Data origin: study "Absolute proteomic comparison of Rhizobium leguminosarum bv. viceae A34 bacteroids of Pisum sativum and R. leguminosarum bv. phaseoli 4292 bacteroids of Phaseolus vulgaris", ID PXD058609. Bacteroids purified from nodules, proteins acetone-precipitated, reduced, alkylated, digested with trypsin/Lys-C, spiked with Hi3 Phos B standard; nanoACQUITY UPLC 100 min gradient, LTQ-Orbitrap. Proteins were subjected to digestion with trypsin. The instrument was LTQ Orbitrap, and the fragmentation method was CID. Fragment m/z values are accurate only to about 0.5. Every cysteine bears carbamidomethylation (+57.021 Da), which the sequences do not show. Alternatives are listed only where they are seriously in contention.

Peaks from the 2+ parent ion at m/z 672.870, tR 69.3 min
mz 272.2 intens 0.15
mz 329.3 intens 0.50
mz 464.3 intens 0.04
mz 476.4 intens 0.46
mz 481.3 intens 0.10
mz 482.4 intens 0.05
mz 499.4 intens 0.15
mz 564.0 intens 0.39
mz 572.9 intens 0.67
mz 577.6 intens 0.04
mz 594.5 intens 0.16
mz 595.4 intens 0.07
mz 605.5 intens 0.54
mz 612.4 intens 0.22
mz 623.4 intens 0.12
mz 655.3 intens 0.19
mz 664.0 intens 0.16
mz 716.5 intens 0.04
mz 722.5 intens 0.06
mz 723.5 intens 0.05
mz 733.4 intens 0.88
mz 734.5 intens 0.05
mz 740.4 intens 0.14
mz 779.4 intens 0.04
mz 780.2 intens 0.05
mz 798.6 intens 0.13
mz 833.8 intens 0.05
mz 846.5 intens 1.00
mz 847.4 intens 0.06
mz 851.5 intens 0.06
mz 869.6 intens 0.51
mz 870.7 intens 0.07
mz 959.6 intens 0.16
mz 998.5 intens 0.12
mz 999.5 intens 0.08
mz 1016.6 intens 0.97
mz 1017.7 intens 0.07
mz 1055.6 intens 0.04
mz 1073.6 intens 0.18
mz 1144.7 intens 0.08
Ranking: {"VTQGLLQEFGPR": "firm"}
Modifications: none
Molecular formula: C60H97N17O18
Cleavages seen: 9 of 11
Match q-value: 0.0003
Order taken from the database: F9-G10, P11-R12
Marked peaks:
- y2, 272.2
- y3 or b3, 329.3
- y4, 476.4
- b5-H2O, 481.3
- b5, 499.4
- y10-H2O++, 564.0
- y10++, 572.9
- b6-H2O, 594.5
- y5, 605.5
- b6, 612.4
- y11++, 623.4
- parent-H2O++, 664.0
- y6-NH3, 716.5
- b7-H2O, 722.5
- y6, 733.4
- y6 13C, 734.5
- b7, 740.4
- y7, 846.5
- y7 13C, 847.4
- b8-H2O, 851.5
- b8, 869.6
- b8 13C, 870.7
- y8, 959.6
- b9-H2O or y9-H2O, 998.5
- y9, 1016.6
- y9 13C, 1017.7
- b10-H2O, 1055.6
- b10, 1073.6
- y10, 1144.7